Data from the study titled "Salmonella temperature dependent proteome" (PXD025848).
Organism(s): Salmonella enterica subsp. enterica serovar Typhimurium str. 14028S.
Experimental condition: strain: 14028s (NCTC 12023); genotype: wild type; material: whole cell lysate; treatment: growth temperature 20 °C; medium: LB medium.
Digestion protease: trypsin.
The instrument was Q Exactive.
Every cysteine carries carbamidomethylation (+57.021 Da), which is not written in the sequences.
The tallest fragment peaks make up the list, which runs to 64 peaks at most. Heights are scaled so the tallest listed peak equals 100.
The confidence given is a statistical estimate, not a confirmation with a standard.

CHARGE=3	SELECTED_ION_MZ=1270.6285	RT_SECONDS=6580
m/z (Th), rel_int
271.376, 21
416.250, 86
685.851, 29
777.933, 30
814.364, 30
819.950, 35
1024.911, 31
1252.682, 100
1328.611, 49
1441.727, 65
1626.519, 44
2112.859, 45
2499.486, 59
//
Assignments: 416.250 is y4+ | 1252.682 is y13+ | 1328.611 is b13+ | 1441.727 is b14+
Possible sequences:
1. HAAYNDLNSASALIDDNTCAVIVEPVQGEGGVIPATK [60%]
2. other [40%]
Precursor neutral mass: 3808.864 Da